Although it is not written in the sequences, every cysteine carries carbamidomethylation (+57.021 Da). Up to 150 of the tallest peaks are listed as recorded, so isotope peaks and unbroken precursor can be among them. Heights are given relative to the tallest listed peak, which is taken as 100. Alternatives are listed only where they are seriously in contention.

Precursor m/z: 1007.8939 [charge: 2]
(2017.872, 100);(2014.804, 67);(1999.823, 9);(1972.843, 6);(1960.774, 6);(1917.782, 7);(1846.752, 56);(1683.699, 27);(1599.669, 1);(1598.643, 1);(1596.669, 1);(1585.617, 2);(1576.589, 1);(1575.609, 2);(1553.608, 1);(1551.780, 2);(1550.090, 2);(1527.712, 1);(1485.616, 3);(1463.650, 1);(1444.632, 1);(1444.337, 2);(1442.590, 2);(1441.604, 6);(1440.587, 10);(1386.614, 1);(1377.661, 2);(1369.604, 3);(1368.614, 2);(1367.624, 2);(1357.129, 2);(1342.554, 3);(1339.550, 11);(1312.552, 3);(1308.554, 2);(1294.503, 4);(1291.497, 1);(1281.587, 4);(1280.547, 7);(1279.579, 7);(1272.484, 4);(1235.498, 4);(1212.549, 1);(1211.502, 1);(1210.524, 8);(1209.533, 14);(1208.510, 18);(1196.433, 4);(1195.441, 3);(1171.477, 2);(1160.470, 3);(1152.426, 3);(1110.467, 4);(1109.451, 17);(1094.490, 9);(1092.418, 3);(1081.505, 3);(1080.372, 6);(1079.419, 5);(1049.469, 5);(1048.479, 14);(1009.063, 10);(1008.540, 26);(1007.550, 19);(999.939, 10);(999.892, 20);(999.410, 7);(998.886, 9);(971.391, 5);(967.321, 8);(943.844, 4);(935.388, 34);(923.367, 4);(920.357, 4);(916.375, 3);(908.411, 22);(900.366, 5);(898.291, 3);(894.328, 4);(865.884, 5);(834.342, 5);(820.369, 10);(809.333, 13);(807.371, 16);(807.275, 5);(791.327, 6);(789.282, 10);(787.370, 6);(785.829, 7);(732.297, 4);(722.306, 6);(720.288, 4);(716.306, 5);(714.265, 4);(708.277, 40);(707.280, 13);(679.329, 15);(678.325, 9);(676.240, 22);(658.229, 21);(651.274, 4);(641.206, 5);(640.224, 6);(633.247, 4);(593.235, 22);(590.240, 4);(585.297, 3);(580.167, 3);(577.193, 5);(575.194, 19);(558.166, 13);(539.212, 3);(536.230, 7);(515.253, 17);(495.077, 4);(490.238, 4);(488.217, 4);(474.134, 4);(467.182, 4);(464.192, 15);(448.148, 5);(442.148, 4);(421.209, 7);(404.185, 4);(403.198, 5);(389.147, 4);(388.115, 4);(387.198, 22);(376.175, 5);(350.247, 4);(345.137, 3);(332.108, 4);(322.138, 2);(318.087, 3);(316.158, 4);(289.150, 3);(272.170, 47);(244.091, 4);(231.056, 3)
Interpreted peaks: 332.108 b3+, 389.147 int(CLD), 464.192 y3+, 558.166 b5-NH3+, 575.194 b5+, 593.235 y4+, 658.229 b6-H2O+, 676.240 b6+, 707.280 y5+, 789.282 b7-H2O+, 807.275 b7+, 820.369 y6+, 935.388 y7+, 967.321 b8+, 998.886 precursor-H2O++, 1048.479 y8+, 1195.441 b10+, 1208.510 y9+, 1291.497 b11-NH3+, 1339.550 y10+, 1440.587 y11+, 1683.699 y13+
Best hit: TN[Deamidated]DDQTMCLDINECER (confidence 95%)
Modified residues: deamidation on N2 | Formula: C76H123N23O35S3 | Calculated mass: 2013.7714 Da | Error: +0.9 ppm | Bonds covered: 10 of 15 | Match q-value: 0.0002 | Source protein: Fibrillin-1 (FBN1, P35555) | Protein positions: 1882-1897 | Taxon: Homo sapiens | Measured neutral mass: 2013.773 Da | Order taken from the database: T1-D3, D4-Q5, C14-R16

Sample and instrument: Sampled organism(s): Homo sapiens. The proteins were cleaved with trypsin. The experiment used timsTOF Pro as its mass spectrometer. Fragments with a clear isotope pattern were recalculated as singly charged ions.